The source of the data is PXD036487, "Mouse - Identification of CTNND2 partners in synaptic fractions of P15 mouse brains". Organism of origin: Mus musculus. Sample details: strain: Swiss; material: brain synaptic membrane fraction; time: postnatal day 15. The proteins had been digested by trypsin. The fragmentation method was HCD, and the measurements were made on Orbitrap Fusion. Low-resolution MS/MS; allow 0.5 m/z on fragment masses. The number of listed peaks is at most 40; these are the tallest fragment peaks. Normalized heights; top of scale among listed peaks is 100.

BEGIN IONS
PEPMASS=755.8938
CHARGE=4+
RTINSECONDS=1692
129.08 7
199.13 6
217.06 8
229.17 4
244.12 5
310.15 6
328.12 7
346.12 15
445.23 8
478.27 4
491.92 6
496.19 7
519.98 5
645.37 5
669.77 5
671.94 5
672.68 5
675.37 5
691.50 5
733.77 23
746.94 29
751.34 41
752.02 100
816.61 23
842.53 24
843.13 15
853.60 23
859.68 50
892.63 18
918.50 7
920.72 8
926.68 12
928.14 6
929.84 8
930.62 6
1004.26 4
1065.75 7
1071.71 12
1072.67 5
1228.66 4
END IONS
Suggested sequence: EAGHTPGTKPSVSEAHQELGVASGPRPVPK (60%)
Measured neutral mass: 3019.546 Da
Peak annotations:
* 129.08 = y1-18
* 244.12 = y2
* 478.27 = b5-18
* 496.19 = b5
* 675.37 = y6-18
* 751.34 = b8
* 842.53 = y25^3+
* 926.68 = b28^3+
* 929.84 = y18^2+
* 1071.71 = y21^2+